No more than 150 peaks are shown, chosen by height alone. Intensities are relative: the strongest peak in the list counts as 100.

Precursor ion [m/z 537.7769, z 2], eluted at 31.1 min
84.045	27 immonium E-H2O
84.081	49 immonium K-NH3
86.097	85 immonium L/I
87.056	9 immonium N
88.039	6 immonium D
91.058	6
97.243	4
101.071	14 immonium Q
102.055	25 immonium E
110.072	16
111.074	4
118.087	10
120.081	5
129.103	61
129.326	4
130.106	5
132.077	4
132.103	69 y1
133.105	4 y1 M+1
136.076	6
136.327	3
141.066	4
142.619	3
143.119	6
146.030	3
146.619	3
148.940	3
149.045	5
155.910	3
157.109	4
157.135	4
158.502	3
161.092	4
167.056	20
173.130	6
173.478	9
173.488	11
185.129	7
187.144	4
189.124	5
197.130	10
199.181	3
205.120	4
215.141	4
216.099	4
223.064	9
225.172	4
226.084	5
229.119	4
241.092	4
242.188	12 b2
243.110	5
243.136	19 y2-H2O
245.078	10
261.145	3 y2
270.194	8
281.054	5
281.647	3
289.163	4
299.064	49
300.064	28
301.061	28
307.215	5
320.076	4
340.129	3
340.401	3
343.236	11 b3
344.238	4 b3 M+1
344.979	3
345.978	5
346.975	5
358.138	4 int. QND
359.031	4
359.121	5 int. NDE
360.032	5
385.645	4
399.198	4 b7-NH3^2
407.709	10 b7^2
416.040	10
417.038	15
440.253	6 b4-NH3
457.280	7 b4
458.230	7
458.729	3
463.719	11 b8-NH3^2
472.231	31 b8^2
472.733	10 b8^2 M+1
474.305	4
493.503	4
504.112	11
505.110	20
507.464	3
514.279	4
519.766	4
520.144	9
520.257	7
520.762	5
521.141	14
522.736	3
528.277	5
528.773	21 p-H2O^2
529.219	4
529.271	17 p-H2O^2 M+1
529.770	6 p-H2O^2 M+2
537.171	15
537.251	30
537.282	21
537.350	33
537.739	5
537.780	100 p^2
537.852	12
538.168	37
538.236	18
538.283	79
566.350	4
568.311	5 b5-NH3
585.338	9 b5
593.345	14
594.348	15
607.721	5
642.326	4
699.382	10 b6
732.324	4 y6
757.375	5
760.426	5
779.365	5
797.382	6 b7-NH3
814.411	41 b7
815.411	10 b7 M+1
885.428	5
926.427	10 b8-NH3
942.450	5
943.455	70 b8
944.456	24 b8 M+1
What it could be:
1. KLTNQNDEL [99%]
Monoisotopic mass: 1073.5353 Da; Precursor error: +3.7 ppm; Bonds covered: 7 of 8; Organism: Homo sapiens; Precursor neutral mass: 1073.539 Da; Order not fixed by the main ion series: K1-L2

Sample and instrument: Species of origin: Homo sapiens. Conditions of this sample: run type: fraction series; strain: SK-N-MC expressing HLA-A*02:01; material: cells; health: Ewing sarcoma; treatment: interferon gamma; dose: 100 IU/mL; time: 24 h; extract: HLA class I peptides (bb7.2 immunoprecipitation); fraction: 1. Enzyme field: none; sample not digested. Acquisition: HCD on Orbitrap Fusion.